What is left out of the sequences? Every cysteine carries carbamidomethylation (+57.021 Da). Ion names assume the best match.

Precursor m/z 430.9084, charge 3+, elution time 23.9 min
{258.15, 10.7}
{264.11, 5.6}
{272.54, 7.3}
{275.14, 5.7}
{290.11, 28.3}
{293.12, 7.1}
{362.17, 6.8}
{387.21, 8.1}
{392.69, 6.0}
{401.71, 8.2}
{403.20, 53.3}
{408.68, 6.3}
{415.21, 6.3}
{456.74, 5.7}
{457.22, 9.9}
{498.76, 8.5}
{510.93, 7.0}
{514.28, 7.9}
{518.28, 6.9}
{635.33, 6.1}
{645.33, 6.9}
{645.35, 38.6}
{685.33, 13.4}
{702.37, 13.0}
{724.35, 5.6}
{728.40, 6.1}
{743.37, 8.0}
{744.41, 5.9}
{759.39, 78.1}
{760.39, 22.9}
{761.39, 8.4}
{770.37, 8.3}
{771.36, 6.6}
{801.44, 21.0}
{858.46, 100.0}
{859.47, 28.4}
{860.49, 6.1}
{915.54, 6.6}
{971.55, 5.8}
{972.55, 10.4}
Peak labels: 290.11 y2 +DR, 403.20 y3 +I, 645.35 y4 +K(gg), 759.39 y5 +N, 858.46 y6 +V, 971.55 y7 +I, 415.21 b4-H2O, 514.28 b5-H2O, 258.15 b5-H2O^2 or b5-NH3^2, 760.39 y5 iso1, 859.47 y6 iso1
Candidates, best first:
#1 FATIVNK(gg)IDR (99%)
PTMs: a diglycine remnant of ubiquitin on K7
Chemical formula: C57H95N17O17
Theoretical neutral mass: 1289.7092 Da
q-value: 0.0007
Observed mass: 1289.703 Da
Residues the ladder does not order: F1-T3, D9-R10

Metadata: The analysed material came from Euglena gracilis. Recorded for this sample: strain: NIES-48; material: cells; treatment: anaerobic (sealed, dark, no shaking, 2 days); medium: nitrogen-free modified Cramer-Myers medium pH 3.5; extract: K-epsilon-GG ubiquitin remnant peptide enrichment; method: timsTOF HT, 60 min gradient, DDA. The digesting enzyme was trypsin. MS2 resolution: low (0.5 m/z tolerance).